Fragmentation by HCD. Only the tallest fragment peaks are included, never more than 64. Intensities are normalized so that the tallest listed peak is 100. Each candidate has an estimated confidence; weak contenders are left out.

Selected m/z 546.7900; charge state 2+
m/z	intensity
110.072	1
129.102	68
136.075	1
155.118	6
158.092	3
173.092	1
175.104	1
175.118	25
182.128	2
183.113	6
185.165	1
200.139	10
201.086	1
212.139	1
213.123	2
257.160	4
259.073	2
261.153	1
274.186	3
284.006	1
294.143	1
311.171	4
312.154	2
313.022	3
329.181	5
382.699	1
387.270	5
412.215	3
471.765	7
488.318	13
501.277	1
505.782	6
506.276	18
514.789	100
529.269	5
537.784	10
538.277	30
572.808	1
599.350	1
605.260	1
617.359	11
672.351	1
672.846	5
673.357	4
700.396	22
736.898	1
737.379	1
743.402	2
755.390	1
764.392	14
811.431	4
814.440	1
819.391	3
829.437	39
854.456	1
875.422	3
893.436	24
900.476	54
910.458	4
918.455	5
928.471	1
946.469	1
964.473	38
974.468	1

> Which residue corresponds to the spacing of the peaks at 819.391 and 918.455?
With a residue mass of 99.068, valine (V) matches the gap of 99.064.

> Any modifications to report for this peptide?
Yes, it bears oxidation on M4.

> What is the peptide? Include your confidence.
1. KAEM(ox)ETLVR 99%

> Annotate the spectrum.
158.09 [y1-NH3+]; 175.12 [y1+]; 182.13 [b2-H2O+]; 183.11 [b2-NH3+]; 200.14 [b2+]; 257.16 [y2-NH3+]; 274.19 [y2+]; 311.17 [b3-H2O+]; 312.15 [b3-NH3+]; 329.18 [b3+]; 382.70 [y6++]; 387.27 [y3+]; 412.22 [b4-CH4SO+]; 488.32 [y4+]; 514.79 [parent-CH4SO++]; 537.78 [parent-H2O++]; 538.28 [parent-NH3++]; 599.35 [y5-H2O+]; 605.26 [b5+]; 617.36 [y5+]; 700.40 [y6-CH4SO+]; 755.39 [b7-CH4SO+]; 764.39 [y6+]; 819.39 [b7+]; 829.44 [y7-CH4SO+]; 854.46 [b8-CH4SO+]; 875.42 [y7-H2O+]; 893.44 [y7+]; 900.48 [y8-CH4SO+]; 918.46 [b8+]; 946.47 [y8-H2O+]; 964.47 [y8+]

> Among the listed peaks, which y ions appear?
y1, y2, y3, y4, y5, y6, y7 and y8.

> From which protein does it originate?
Dihydropyrimidinase-related protein 5 (DPYSL5, Q9BPU6), residues 142 to 150.

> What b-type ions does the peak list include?
b2, b3, b5, b7 and b8.